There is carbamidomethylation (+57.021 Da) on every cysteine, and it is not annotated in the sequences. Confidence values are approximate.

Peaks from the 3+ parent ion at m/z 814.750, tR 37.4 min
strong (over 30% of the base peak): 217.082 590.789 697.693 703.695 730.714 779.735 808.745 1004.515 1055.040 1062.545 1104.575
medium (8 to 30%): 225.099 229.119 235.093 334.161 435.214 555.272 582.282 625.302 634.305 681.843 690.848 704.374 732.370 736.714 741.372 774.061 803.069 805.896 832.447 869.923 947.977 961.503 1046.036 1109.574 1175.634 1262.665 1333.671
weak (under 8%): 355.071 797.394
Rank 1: SHENKSVAQQASLTEQRLTVES, high
Molecular formula: C100H168N32O39
Backbone bonds with an ion: 12 of 21
From protein: Rap1 GTPase-GDP dissociation stimulator 1 (RAP1GDS1, P52306)
Position in protein: 586-607
Taxon: Homo sapiens
Precursor neutral mass: 2441.228 Da
Peak annotations: 217.082 -> y2-H2O; 225.099 -> b2; 229.119 -> internal VE; 235.093 -> y2; 334.161 -> y3; 435.214 -> y4; 555.272 -> b10^2; 582.282 -> b11-NH3^2; 590.789 -> b11^2; 625.302 -> b12-H2O^2; 634.305 -> b12^2; 681.843 -> b13-H2O^2; 690.848 -> b13^2; 732.370 -> b14-H2O^2; 741.372 -> b14^2; 805.896 -> b15^2; 808.745 -> p-H2O^3; 832.447 -> y7; 869.923 -> b16^2; 947.977 -> b17^2; 961.503 -> y8; 1004.515 -> b18^2; 1046.036 -> b19-H2O^2; 1055.040 -> b19^2; 1062.545 -> y9; 1104.575 -> b20^2; 1109.574 -> y20^2; 1175.634 -> y10; 1262.665 -> y11

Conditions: In terms of species, the sample is from Homo sapiens. Acquired with HCD fragmentation.